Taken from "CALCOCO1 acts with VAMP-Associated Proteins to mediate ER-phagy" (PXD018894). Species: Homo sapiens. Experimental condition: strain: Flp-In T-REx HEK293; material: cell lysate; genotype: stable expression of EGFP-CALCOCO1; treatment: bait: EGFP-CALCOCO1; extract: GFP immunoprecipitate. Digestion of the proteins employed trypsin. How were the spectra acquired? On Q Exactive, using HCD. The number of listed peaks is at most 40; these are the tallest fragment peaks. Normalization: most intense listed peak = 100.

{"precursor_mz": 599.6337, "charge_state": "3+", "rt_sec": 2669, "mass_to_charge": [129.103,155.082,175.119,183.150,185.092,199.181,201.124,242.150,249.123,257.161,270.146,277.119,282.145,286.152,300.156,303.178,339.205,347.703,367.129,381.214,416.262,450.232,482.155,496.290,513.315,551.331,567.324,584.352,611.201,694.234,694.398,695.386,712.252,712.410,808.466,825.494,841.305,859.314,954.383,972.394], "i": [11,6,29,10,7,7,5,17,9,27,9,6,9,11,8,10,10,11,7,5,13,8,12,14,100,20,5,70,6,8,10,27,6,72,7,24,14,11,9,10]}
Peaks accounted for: 175.119 (y1); 242.150 (int. LQ); 249.123 (int. TF); 257.161 (y4²⁺); 286.152 (y2-NH3); 303.178 (y2); 339.205 (int. PLQ); 367.129 (b3); 416.262 (y3); 482.155 (b4); 496.290 (y4-NH3); 513.315 (y4); 567.324 (y5-NH3); 584.352 (y5); 611.201 (b5); 694.234 (b6-H2O); 695.386 (y6-NH3); 712.252 (b6); 712.410 (y6); 808.466 (y7-NH3); 825.494 (y7); 841.305 (b7-H2O); 859.314 (b7); 954.383 (b8-H2O); 972.394 (b8)
Matches: {"SC(triox)KDETFLLQAPLQR": 0.85, "something unlisted": 0.15}
Formula: C76H125N21O27S
Monoisotopic mass: 1795.8774 Da
Error: +1.0 ppm
Source protein: Transcription initiation factor TFIID subunit 4 (TAF4, O00268)
Protein positions: 866-880
Taxon: Homo sapiens
Order taken from the database: S1-K3